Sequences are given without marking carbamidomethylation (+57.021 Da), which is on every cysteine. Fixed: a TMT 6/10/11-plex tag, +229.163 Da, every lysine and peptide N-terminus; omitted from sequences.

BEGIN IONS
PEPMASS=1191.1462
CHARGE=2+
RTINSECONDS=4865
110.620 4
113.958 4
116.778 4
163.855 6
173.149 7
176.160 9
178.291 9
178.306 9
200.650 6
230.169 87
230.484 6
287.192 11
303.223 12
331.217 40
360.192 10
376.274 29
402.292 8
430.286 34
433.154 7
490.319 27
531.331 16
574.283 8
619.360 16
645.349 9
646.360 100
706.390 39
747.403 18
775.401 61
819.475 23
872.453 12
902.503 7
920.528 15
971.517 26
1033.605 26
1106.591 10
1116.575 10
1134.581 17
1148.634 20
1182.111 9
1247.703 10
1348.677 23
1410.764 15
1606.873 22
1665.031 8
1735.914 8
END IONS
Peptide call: TVTDEPVYVDLTLSENK
Match confidence: 99%
Monoisotopic mass: 2380.2779 Da
Backbone bonds with an ion: 16 of 16
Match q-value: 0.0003
From protein: WD repeat-containing protein 43 (Wdr43, Q6ZQL4)
Residues: 264-280
Taxon: Mus musculus
Neutral mass: 2380.278 Da
Assignments:
mz,ion
376.274,y1
490.319,y2
619.360,y3
706.390,y4
819.475,y5
920.528,y6
1033.605,y7
1148.634,y8
1247.703,y9
1410.764,y10
1606.873,y12
1735.914,y13
331.217,b1
430.286,b2
531.331,b3
646.360,b4
775.401,b5
872.453,b6
971.517,b7
1134.581,b8
1348.677,b10
902.503,y6-H2O
1116.575,b8-H2O
303.223,a1
402.292,a2
747.403,a5
1106.591,a8
360.192,internal PVY
574.283,internal PVYVD
230.169,tag ion

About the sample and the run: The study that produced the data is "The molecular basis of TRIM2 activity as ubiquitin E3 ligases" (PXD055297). Species listed for the study: Homo sapiens and Mus musculus. Protein digestion was performed with trypsin. Precursors were fragmented using HCD.